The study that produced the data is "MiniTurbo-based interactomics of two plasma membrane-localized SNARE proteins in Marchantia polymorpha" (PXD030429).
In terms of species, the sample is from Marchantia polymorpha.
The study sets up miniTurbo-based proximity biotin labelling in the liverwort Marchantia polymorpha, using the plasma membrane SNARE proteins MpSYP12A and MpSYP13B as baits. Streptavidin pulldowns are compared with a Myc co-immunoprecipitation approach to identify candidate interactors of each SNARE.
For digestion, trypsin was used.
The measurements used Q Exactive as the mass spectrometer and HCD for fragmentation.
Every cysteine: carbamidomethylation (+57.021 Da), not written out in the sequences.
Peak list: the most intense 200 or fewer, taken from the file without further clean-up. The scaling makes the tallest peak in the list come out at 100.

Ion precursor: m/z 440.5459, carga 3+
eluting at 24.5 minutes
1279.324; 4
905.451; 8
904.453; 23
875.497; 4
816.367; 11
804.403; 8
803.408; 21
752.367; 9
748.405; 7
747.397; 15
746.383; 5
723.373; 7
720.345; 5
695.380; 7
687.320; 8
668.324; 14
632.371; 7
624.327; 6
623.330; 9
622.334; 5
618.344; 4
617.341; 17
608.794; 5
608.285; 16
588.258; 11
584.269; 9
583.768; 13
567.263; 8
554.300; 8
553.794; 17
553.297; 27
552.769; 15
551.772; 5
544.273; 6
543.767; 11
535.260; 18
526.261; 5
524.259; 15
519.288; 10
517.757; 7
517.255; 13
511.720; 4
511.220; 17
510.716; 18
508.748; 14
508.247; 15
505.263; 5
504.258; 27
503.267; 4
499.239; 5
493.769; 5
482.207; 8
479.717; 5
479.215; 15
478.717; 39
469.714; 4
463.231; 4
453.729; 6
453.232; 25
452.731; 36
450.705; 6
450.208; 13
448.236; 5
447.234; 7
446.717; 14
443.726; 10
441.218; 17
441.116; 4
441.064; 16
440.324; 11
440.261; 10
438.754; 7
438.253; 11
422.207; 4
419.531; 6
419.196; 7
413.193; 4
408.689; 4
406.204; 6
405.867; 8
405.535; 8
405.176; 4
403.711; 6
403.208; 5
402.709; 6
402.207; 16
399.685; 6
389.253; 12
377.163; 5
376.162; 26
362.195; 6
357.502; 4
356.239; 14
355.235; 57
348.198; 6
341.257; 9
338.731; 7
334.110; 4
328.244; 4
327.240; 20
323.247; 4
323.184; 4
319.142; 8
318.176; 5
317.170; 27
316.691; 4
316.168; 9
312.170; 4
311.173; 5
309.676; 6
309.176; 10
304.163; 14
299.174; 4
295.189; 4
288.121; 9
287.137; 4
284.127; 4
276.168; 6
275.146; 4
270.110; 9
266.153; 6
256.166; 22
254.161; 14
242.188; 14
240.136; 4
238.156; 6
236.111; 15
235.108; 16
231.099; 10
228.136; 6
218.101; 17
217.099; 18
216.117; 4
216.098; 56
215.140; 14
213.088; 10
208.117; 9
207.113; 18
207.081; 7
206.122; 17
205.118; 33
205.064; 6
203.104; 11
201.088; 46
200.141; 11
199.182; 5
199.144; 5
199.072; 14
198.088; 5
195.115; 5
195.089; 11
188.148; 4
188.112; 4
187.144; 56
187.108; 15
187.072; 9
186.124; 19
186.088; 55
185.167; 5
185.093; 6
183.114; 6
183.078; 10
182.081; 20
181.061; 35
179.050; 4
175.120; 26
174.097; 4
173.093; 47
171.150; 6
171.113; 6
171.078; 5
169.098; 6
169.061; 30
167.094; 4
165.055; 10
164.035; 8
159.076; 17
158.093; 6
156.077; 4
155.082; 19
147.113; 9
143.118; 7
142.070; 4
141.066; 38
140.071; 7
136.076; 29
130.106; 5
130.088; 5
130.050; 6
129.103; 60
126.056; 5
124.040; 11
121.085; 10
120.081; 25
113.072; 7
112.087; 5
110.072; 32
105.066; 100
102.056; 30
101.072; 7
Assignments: {"182.081": "y1 +Y", "319.142": "y2 +H", "376.162": "y3 +G", "504.258": "y4 +K", "617.341": "y5 +I", "309.176": "y5(2+)", "746.383": "y6 +E", "803.408": "y7 +G", "402.207": "y7(2+)", "904.453": "y8 +T", "452.731": "y8(2+)", "517.255": "y9(2+) +E", "552.769": "y10(2+) +A", "216.098": "b2 +SQ", "287.137": "b3 +A", "816.367": "b8", "443.726": "y8-H2O(2+)", "508.247": "y9-H2O(2+)", "543.767": "y10-H2O(2+)", "608.285": "y11-NH3(2+)", "198.088": "b2-H2O", "199.072": "b2-NH3", "270.110": "b3-NH3", "288.121": "internal ETG", "323.184": "internal KGH", "101.072": "imm. Q", "102.056": "imm. E", "110.072": "imm. H", "136.076": "imm. Y", "217.099": "b2 M+1", "309.676": "y5(2+) M+1", "377.163": "y3 M+1", "402.709": "y7(2+) M+1", "403.208": "y7(2+) M+2", "453.232": "y8(2+) M+1", "505.263": "y4 M+1", "508.748": "y9-H2O(2+) M+1", "517.757": "y9(2+) M+1", "544.273": "y10-H2O(2+) M+1", "618.344": "y5 M+1", "905.451": "y8 M+1"}
Match: SQAETGEIKGHY
How sure: very high
Mods: none
Intensity explained: 24%
Bond coverage: 10 of 11
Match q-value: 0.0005
From protein: Ribulose bisphosphate carboxylase large chain (rbcL, P06292)
Location: 228-239
Taxon: Marchantia polymorpha
Precursor neutral mass: 1318.616 Da
Termini: one end was not made by the enzyme
Order not shown by the fragments: S1-Q2